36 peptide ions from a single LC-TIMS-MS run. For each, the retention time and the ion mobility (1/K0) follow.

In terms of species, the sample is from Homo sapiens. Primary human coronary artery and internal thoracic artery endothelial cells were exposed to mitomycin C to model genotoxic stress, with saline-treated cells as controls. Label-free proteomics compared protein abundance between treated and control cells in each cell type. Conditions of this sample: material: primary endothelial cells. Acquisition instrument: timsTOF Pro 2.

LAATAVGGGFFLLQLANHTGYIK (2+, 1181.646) RT 60.7 min; 1/K0 = 1.443
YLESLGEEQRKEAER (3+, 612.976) RT 13.3 min; 1/K0 = 0.860
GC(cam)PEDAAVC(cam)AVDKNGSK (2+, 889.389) RT 13.4 min; 1/K0 = 1.116
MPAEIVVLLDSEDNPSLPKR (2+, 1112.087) RT 53.3 min; 1/K0 = 1.307
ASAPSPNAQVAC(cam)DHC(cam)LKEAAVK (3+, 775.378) RT 15.6 min; 1/K0 = 0.916
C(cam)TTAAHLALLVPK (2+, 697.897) RT 33.4 min; 1/K0 = 1.042
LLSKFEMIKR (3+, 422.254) RT 21.3 min; 1/K0 = 0.748
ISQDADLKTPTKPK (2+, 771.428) RT 9.9 min; 1/K0 = 1.042
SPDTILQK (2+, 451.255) RT 14.2 min; 1/K0 = 0.796
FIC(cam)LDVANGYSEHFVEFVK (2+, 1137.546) RT 54.8 min; 1/K0 = 1.286
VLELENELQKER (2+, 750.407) RT 26.2 min; 1/K0 = 1.036
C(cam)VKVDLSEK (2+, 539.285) RT 12.4 min; 1/K0 = 0.878
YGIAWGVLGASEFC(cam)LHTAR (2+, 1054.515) RT 55.0 min; 1/K0 = 1.309
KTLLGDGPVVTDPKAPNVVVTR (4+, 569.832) RT 33.3 min; 1/K0 = 0.894
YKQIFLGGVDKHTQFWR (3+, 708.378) RT 33.2 min; 1/K0 = 0.900
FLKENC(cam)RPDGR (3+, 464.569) RT 7.9 min; 1/K0 = 0.766
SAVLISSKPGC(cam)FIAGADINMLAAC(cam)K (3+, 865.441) RT 52.1 min; 1/K0 = 1.095
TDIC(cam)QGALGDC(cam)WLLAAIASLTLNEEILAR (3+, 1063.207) RT 64.3 min; 1/K0 = 1.200
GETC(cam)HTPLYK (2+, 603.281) RT 23.1 min; 1/K0 = 0.886
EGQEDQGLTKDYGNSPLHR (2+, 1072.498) RT 15.8 min; 1/K0 = 1.159
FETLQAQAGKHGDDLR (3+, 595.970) RT 14.7 min; 1/K0 = 0.871
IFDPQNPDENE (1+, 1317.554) RT 20.5 min; 1/K0 = 1.527
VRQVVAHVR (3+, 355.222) RT 7.1 min; 1/K0 = 0.702
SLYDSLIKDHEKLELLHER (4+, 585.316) RT 39.7 min; 1/K0 = 0.823
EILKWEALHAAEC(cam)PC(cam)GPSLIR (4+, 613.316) RT 43.1 min; 1/K0 = 0.876
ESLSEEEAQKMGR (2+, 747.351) RT 12.1 min; 1/K0 = 1.028
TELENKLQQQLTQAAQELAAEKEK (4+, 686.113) RT 51.0 min; 1/K0 = 0.910
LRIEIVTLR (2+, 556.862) RT 37.4 min; 1/K0 = 0.890
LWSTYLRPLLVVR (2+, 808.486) RT 55.0 min; 1/K0 = 1.093
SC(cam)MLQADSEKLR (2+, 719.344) RT 16.5 min; 1/K0 = 0.997
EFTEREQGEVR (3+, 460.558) RT 8.7 min; 1/K0 = 0.762
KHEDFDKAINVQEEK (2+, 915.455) RT 12.4 min; 1/K0 = 1.065
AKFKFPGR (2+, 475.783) RT 13.4 min; 1/K0 = 0.804
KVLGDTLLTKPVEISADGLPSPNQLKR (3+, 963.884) RT 44.2 min; 1/K0 = 1.142
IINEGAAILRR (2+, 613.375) RT 21.3 min; 1/K0 = 0.956
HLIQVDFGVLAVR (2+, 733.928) RT 51.1 min; 1/K0 = 1.014